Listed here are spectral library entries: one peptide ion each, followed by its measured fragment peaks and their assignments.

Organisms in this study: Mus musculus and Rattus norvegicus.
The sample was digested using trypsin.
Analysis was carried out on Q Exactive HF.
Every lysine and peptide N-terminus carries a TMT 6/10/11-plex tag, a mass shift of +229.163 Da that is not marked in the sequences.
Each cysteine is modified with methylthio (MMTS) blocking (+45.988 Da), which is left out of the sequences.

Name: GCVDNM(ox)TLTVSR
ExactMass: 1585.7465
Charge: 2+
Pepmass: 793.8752
mass_to_charge: [158.091, 175.118, 185.091, 188.159, 230.169, 235.033, 245.123, 287.190, 298.175, 408.191, 433.372, 436.186, 535.254, 575.348, 646.196, 649.279, 650.281, 695.277, 702.377, 713.287, 724.870, 736.326, 753.369, 755.310, 761.368, 761.876, 764.325, 785.371, 873.473, 985.543, 1365.621, 1367.631]
RelativeIntensity: [0.02, 0.06, 0.01, 0.01, 0.11, 0.01, 0.04, 0.04, 0.01, 0.01, 0.01, 0.08, 0.02, 0.04, 0.01, 0.01, 0.16, 0.02, 0.01, 0.06, 0.02, 0.02, 0.04, 0.08, 0.02, 1.00, 0.04, 0.02, 0.06, 0.02, 0.04, 0.02]
ion: ["y1-NH3", "y1", null, null, "whole tag", null, "y2-NH3", "b1", null, "a2", null, "b2", "b3", "y5", null, null, "b4", null, null, null, null, "a5", null, null, null, "prec-CH4SO++", "b5", null, "y8-CH4SO", null, null, null]
Chance of being right: 99%

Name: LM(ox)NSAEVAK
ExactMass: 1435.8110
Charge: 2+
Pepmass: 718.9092
mass_to_charge: [120.080, 186.152, 188.158, 230.169, 273.210, 315.257, 343.252, 376.273, 426.289, 447.310, 490.286, 540.330, 546.378, 560.391, 599.369, 627.365, 645.367, 651.391, 651.871, 675.419, 677.905, 678.394, 686.411, 686.910, 709.901, 710.397, 746.458, 777.303, 799.448, 827.443, 833.487, 926.515, 947.529, 1030.569, 1061.547, 1214.688, 1215.692, 1218.697, 1279.685, 1281.691]
RelativeIntensity: [0.01, 0.03, 0.06, 0.37, 0.03, 0.09, 0.08, 0.07, 0.03, 0.06, 0.01, 0.02, 0.03, 0.01, 0.02, 0.03, 0.03, 0.01, 0.03, 0.02, 0.01, 0.01, 0.06, 1.00, 0.01, 0.02, 0.01, 0.01, 0.01, 0.02, 0.01, 0.01, 0.01, 0.03, 0.01, 0.01, 0.06, 0.03, 0.04, 0.03]
ion: [null, null, null, "whole tag", null, "a1", "b1", "y1", "b2-CH4SO", "y2", "b2", "b3-CH4SO", "y3", null, null, "b4-CH4SO", null, null, null, "y4", null, null, null, "prec-CH4SO++", "prec-H2O++", "prec-NH3++", "y5", null, null, "b6-CH4SO", "y6", "b7-CH4SO", "y7", "y8-CH4SO", "b8", null, null, null, null, null]
Chance of being right: 99%

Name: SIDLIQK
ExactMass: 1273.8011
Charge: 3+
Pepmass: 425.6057
mass_to_charge: [116.070, 120.080, 146.059, 158.092, 168.102, 172.162, 173.149, 175.118, 186.112, 186.152, 188.159, 214.106, 217.080, 230.169, 243.664, 244.156, 263.123, 286.700, 289.206, 316.655, 317.200, 331.252, 360.279, 361.140, 363.197, 376.273, 384.746, 386.256, 393.251, 402.289, 407.125, 430.285, 447.311, 473.325, 486.323, 487.304, 489.358, 499.339, 504.331, 514.272, 545.310, 572.393, 617.415, 630.400, 636.391, 648.353, 658.394, 771.476]
RelativeIntensity: [0.02, 0.03, 0.02, 0.02, 0.01, 0.01, 0.02, 0.05, 0.09, 0.01, 0.02, 0.08, 0.02, 0.38, 0.02, 0.02, 0.02, 0.02, 0.07, 0.02, 0.18, 0.03, 0.03, 0.02, 0.03, 0.51, 0.02, 0.01, 0.02, 0.05, 0.02, 0.07, 0.02, 0.03, 0.02, 0.18, 0.09, 0.02, 0.46, 0.07, 1.00, 0.03, 0.02, 0.05, 0.02, 0.03, 0.51, 0.02]
ion: [null, null, null, null, null, null, null, null, null, null, null, null, null, "whole tag", null, "y2-NH3++", null, null, "a1", null, "b1", null, null, null, null, "y1", null, null, null, "a2", null, "b2", null, null, "y2-H2O", "y2-NH3", null, null, "y2", null, "b3", null, "y3", "a4", null, null, "b4", "b5"]
Chance of being right: 85%
Other contenders: SLDLIQK, probability 10%

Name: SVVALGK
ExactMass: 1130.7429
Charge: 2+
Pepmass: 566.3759
mass_to_charge: [110.071, 120.080, 136.075, 171.148, 173.149, 175.118, 176.158, 188.159, 230.158, 230.169, 248.179, 266.690, 287.190, 289.205, 303.909, 317.183, 317.200, 376.273, 388.274, 398.256, 416.269, 433.295, 515.336, 544.633, 544.966, 545.304, 546.378, 557.370, 586.372, 617.414, 699.456, 716.486, 774.485, 815.551, 973.462, 973.621, 974.619, 976.631, 1038.381]
RelativeIntensity: [0.03, 0.13, 0.05, 0.03, 0.06, 0.03, 0.04, 0.14, 0.05, 1.00, 0.03, 0.16, 0.04, 0.18, 0.03, 0.04, 0.55, 0.16, 0.28, 0.04, 0.40, 0.29, 0.31, 0.13, 0.20, 0.05, 0.18, 0.06, 0.21, 0.29, 0.14, 0.23, 0.05, 0.06, 0.05, 0.14, 0.29, 0.20, 0.04]
ion: [null, null, null, null, null, null, null, null, null, "whole tag", null, null, null, "a1", null, null, "b1", "y1", "a2", "b2-H2O", "b2", "y2", "b3", null, null, null, "y3", "prec-H2O++", "b4", "y4", "b5", "y5", null, "y6", null, null, null, null, null]
Chance of being right: 99%

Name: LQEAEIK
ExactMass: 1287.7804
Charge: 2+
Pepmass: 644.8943
mass_to_charge: [110.071, 112.086, 113.070, 115.086, 116.070, 119.048, 120.080, 122.070, 136.075, 157.059, 158.091, 173.148, 175.118, 176.158, 186.152, 188.159, 201.122, 209.102, 212.101, 217.081, 226.116, 230.112, 230.169, 241.080, 245.075, 246.154, 258.108, 259.195, 271.174, 273.211, 288.100, 301.205, 311.341, 315.257, 329.235, 343.252, 376.273, 400.272, 433.295, 471.309, 489.357, 522.821, 533.273, 572.358, 600.352, 601.367, 610.353, 612.353, 627.356, 630.330, 671.386, 689.436, 800.427, 818.481, 831.401, 868.064, 887.479, 913.515, 923.451, 946.535, 1130.658, 1131.654]
RelativeIntensity: [0.14, 0.02, 0.01, 0.02, 0.02, 0.02, 0.03, 0.01, 0.14, 0.02, 0.03, 0.02, 0.16, 0.03, 0.08, 0.09, 0.02, 0.04, 0.02, 0.03, 0.02, 0.02, 1.00, 0.04, 0.02, 0.07, 0.02, 0.02, 0.02, 0.03, 0.03, 0.07, 0.02, 0.13, 0.02, 0.22, 0.21, 0.02, 0.08, 0.14, 0.08, 0.03, 0.03, 0.03, 0.08, 0.03, 0.03, 0.04, 0.04, 0.04, 0.03, 0.07, 0.13, 0.03, 0.09, 0.03, 0.04, 0.04, 0.03, 0.09, 0.07, 0.17]
ion: [null, null, null, null, null, null, null, null, null, null, null, null, null, null, null, null, null, null, null, null, null, null, "whole tag", null, null, null, null, null, null, null, null, null, null, "a1", null, "b1", "y1", null, null, "b2", "y2", null, null, "a3", "b3", "y3-NH3", null, null, null, null, "b4", "y4", "b5", "y5", null, null, null, "b6", null, "y6", null, null]
Chance of being right: 85%
Other contenders: IQEAEIK, probability 15%